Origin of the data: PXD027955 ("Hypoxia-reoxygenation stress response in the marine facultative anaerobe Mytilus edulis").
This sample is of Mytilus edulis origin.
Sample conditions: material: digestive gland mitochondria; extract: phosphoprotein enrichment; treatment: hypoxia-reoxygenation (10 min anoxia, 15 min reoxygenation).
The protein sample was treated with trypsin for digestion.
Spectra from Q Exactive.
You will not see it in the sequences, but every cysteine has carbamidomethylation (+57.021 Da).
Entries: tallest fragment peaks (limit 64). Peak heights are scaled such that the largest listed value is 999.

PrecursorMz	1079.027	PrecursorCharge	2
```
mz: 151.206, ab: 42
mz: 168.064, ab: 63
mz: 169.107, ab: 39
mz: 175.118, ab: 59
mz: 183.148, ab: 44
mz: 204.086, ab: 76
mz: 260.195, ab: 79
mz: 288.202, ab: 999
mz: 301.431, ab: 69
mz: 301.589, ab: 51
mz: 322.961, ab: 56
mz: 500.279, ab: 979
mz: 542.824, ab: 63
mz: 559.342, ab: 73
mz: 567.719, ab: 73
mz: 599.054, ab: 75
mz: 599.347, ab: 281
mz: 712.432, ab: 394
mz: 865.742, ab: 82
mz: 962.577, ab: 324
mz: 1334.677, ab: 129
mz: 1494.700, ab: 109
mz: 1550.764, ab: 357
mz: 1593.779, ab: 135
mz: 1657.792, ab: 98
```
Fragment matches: {"y1 +R": 175.118, "y2 +L": 288.202, "y4 +PD": 500.279, "y5 +V": 599.347, "y6 +L": 712.432, "y8 +HI": 962.577, "y13": 1550.764, "b14-CH4SO": 1494.700}
Best hit: GM(+15.99)TSTLSEQEDHILVPDLR
Confidence in the match: fairly high, 90%
Alternatives: n/a
Molecular formula: C90H149N25O34S
Calculated monoisotopic mass: 2156.0419 Da
Matched intensity: 74%
Cleavages seen: 7 of 18
Source protein: NAD(P)H oxidase (H2O2-forming) (MEDL_7909, A0A8S3QDP3)
Location: 416-434
Protein's organism: Mytilus edulis